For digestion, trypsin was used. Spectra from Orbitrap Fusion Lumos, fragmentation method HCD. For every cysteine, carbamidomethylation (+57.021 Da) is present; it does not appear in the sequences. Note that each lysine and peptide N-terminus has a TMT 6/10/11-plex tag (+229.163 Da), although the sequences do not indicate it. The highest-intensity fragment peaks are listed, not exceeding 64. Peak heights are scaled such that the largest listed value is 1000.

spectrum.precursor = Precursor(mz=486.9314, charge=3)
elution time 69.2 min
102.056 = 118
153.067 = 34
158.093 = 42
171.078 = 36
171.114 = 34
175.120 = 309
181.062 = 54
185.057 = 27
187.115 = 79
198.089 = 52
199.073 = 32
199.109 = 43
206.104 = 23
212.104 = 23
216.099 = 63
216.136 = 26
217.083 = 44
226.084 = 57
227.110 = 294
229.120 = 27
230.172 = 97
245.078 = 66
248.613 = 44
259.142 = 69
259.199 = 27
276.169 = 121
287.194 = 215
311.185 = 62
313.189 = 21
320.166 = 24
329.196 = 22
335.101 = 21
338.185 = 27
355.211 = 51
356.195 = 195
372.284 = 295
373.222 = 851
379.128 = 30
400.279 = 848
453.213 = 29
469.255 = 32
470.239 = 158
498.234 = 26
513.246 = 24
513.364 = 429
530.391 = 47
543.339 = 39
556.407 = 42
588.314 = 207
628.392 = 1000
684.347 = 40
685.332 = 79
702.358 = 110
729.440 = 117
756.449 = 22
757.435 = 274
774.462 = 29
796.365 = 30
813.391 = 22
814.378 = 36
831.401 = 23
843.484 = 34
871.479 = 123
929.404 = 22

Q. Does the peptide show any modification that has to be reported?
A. Modifications to report: none.

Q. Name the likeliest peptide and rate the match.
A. GLLDENTNPTR, high, 99%

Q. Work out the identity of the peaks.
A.
immonium E: 102.06
y1-17: 158.09
PT-28 internal: 171.11
y1: 175.12
y3^2: 187.12
NT-18 internal: 198.09
PT internal: 199.11
NP internal: 212.10
NT internal: 216.10
DE-28 internal: 217.08
LD internal: 229.12
intact tag: 230.17
DE internal: 245.08
y2-17: 259.14
a1: 259.20
y2: 276.17
b1: 287.19
y3-18: 355.21
y3-17: 356.20
a2: 372.28
y3: 373.22
b2: 400.28
y4-18: 469.26
y4-17: 470.24
b3: 513.36
y5: 588.31
b4: 628.39
y6-18: 684.35
y6-17: 685.33
y6: 702.36
a5: 729.44
b5: 757.44
y7-18: 813.39
y7-17: 814.38
y7: 831.40
a6: 843.48
b6: 871.48
y8-17: 929.40

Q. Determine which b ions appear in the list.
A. b1, b2, b3, b4, b5 and b6.

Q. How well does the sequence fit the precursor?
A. Computed m/z 486.9298, giving +3.2 ppm error.

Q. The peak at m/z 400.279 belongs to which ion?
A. It is b2 at m/z 400.279: the first 2 residues (GL), charge 1+.